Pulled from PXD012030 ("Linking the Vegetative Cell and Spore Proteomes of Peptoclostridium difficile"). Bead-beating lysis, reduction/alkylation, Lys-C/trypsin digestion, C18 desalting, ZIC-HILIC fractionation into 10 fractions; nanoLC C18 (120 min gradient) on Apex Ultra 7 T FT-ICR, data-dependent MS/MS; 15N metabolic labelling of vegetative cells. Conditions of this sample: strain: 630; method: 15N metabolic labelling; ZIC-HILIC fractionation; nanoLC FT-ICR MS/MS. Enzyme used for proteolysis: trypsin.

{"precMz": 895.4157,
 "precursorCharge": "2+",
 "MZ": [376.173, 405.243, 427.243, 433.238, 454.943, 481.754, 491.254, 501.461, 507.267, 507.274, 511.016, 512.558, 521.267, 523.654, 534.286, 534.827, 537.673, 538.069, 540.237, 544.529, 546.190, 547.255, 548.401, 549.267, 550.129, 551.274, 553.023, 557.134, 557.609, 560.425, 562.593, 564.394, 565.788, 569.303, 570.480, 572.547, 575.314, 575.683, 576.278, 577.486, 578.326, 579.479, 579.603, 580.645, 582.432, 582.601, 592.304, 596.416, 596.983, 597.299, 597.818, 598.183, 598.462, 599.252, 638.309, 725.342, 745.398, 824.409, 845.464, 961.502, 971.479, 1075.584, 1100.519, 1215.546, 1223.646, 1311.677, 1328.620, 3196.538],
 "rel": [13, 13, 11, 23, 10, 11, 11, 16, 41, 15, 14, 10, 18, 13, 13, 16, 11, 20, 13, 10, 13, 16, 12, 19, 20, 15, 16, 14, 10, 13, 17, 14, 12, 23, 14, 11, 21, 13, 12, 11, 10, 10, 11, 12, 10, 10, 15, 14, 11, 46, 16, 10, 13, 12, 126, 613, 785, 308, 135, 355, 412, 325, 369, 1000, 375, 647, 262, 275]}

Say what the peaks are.
y5: 507.27
y6: 638.31
y7: 725.34
y8: 824.41
y9: 971.48
y10: 1100.52
y11: 1215.55
y12: 1328.62

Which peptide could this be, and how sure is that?
AFENLDEFVSMGGAFR
Estimated confidence: almost certain
Lower-ranked matches: none

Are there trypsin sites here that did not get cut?
None.